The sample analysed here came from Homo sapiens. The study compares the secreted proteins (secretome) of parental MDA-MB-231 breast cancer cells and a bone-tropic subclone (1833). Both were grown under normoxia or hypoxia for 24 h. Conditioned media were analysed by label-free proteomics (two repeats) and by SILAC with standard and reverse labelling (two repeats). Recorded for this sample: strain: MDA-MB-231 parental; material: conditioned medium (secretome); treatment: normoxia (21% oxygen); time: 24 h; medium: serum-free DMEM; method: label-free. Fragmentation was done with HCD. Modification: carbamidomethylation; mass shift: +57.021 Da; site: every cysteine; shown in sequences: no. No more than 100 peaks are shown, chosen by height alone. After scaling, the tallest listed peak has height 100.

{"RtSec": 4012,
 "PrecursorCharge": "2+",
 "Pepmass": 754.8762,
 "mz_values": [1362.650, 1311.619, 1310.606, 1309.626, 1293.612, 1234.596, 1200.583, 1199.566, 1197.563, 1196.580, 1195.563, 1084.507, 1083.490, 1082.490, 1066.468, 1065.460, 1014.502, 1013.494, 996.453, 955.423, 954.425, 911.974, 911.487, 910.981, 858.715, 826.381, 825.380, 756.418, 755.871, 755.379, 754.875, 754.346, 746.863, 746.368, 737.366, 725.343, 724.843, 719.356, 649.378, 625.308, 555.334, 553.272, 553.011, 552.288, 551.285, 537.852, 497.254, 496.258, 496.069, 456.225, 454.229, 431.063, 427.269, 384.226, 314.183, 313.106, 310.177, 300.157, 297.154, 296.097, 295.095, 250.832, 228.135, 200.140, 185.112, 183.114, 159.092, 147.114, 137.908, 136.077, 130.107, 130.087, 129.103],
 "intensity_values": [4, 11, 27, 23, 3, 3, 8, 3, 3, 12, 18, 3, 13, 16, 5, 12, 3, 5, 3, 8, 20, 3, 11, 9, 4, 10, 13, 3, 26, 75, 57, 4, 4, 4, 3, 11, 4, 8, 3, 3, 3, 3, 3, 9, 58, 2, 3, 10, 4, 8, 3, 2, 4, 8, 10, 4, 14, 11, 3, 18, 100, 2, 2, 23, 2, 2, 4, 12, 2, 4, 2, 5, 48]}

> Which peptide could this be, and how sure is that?
- AKNLQEAEEWYK	confident

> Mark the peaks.
147.114,y1+
310.177,y2+
496.258,y3+
625.308,y4+
825.380,y6+
954.425,y7+
1082.490,y8+
1195.563,y9+
1309.626,y10+
719.356,y11++
200.140,b2+
314.183,b3+
427.269,b4+
555.334,b5+
1013.494,b9+
1199.566,b10+
1362.650,b11+
129.103,y1-H2O+
130.087,y1-NH3+
1065.460,y8-NH3+
183.114,b2-NH3+
297.154,b3-NH3+
746.368,parent-NH3++
754.875,parent++
136.077,imm. Y
159.092,imm. W
130.107,y1-H2O+ isotope
755.379,parent++ isotope
826.381,y6+ isotope
955.423,y7+ isotope
1014.502,b9+ isotope
1066.468,y8-NH3+ isotope
1083.490,y8+ isotope

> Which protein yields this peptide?
Vimentin (VIM, P08670), residues 281 to 292 (other genes whose proteins hold it: 1).

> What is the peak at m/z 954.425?
mz=954.425; ion=y7+; description=the last 7 residues (EAEEWYK), charge 1+

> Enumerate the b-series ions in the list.
b2, b3, b4, b5, b9, b10 and b11.

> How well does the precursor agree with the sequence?
The mass error is +4.7 ppm, as the calculated m/z is 754.8726.